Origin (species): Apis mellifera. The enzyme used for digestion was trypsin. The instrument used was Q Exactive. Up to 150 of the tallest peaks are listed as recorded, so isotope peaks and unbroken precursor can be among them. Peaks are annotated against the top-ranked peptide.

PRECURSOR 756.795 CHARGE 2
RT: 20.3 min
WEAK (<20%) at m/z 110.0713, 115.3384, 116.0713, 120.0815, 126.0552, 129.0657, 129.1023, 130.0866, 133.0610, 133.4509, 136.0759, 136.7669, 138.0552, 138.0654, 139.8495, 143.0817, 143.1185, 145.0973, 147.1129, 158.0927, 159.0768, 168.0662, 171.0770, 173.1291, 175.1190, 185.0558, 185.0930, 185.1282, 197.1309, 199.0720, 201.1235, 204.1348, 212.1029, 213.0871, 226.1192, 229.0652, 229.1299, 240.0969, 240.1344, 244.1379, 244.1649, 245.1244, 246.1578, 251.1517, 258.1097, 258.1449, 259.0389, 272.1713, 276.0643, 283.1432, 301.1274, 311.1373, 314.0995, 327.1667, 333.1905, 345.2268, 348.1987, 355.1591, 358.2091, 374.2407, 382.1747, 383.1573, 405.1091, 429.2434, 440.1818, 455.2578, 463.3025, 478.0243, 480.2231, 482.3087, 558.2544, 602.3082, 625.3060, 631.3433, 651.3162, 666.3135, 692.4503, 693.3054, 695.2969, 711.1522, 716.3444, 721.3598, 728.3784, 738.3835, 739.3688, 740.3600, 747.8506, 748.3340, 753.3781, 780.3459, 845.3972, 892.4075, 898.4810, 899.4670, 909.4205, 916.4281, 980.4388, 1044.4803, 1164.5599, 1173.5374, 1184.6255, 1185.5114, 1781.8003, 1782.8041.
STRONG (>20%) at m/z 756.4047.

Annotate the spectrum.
[(175.1190, "y(1) +R"), (246.1578, "y(2) +A"), (333.1905, "y(3) +S"), (480.2231, "y(4) +M(ox)"), (666.3135, "y(5) +W"), (780.3459, "y(6) +N"), (980.4388, "y(8) +AE"), (276.0643, "b(2) +DC(cam)"), (405.1091, "b(3) +E"), (158.0927, "y(1)-NH3"), (229.1299, "y(2)-NH3"), (602.3082, "y(5)-CH4SO"), (845.3972, "y(7)-CH4SO"), (916.4281, "y(8)-CH4SO"), (1173.5374, "y(10)-CH4SO")]

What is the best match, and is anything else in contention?
DC(cam)EQAENWM(ox)SAR [confident, 99%]

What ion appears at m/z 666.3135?
At m/z 666.3135: y(5), corresponding to the last 5 residues (WMSAR), charge 1+.